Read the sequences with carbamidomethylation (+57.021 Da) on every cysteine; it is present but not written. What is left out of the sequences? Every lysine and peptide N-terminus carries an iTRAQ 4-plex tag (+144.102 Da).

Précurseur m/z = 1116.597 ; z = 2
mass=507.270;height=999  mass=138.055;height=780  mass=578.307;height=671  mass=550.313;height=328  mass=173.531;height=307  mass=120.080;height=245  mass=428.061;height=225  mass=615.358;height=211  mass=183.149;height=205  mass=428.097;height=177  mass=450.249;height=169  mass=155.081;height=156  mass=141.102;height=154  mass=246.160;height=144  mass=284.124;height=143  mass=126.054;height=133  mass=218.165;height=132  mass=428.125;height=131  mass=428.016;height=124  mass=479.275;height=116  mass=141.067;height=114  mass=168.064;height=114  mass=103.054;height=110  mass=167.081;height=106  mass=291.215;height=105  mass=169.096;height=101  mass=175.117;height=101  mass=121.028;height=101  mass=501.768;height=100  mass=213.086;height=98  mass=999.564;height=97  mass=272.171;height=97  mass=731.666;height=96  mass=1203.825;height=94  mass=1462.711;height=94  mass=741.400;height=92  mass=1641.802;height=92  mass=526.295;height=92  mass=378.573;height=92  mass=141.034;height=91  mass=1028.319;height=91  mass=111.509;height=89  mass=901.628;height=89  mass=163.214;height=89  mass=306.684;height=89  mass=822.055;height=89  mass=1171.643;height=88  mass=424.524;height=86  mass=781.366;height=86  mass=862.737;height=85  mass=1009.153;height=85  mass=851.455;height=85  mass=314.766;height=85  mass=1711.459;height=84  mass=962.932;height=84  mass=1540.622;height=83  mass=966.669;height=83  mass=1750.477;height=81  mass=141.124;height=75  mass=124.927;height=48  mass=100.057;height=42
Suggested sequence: TFGGAPGFPLGSPLSSPVFPR - probable, 90%
Mods: only the fixed ones; Elemental formula: C103[13C]3H158N25[15N]O27; Theoretical neutral mass: 2231.1861 Da; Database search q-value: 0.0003; From protein: Desmin (DES, P17661); Residues: 17-37; Species: Homo sapiens; Residues the ladder does not order: F2-G3, P6-S12, P13-S16, P17-F19
What each peak is: F immonium = 120.080, y1 = 175.117, a1 = 218.165, b1 = 246.160, y2 = 272.171, b3 = 450.249, a4 = 479.275, b4 = 507.270, a5 = 550.313, b5 = 578.307, y5 = 615.358, y9 = 999.564

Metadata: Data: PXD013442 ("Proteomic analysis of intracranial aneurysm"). Source organism: Homo sapiens. Conditions of this sample: material: brain vessel tissue; groups in itraq mix: control and three intracranial aneurysm subgroups (pooled). The digesting enzyme was trypsin. Measured on LTQ Orbitrap (HCD).